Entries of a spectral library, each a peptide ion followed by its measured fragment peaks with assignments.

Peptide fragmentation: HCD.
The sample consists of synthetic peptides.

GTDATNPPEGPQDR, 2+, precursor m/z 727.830
	mass=159.075;height=2 = b(2)
	mass=175.118;height=5 = y(1)
	mass=187.070;height=2 = int(DA)
	mass=256.092;height=6 = b(3)-18
	mass=270.108;height=2 = int(TDA-18)
	mass=274.103;height=7 = b(3)
	mass=288.117;height=2 = int(TDA)
	mass=317.146;height=2 = a(4)
	mass=327.130;height=2 = b(4)-18
	mass=339.129;height=3
	mass=345.140;height=4 = b(4)
	mass=357.141;height=3
	mass=399.691;height=5 = y(7)^2
	mass=400.185;height=3
	mass=410.166;height=2
	mass=428.178;height=6 = b(5)-18
	mass=436.147;height=4
	mass=446.187;height=4 = b(5)
	mass=448.217;height=38 = y(8)^2
	mass=454.148;height=4
	mass=479.188;height=2
	mass=488.213;height=2
	mass=497.204;height=4
	mass=498.192;height=2
	mass=507.185;height=4
	mass=524.209;height=3
	mass=525.194;height=8
	mass=542.221;height=8 = b(6)-18
	mass=543.211;height=4
	mass=560.229;height=3 = b(6)
	mass=572.280;height=15 = y(5)
	mass=701.325;height=3 = y(6)
	mass=721.320;height=5
	mass=798.373;height=20 = y(7)
	mass=877.417;height=4 = y(8)-18
	mass=878.409;height=4 = y(8)-17
	mass=886.390;height=2
	mass=895.427;height=100 = y(8)
	mass=1009.468;height=17 = y(9)
	mass=1110.511;height=8 = y(10)
How sure: 0.99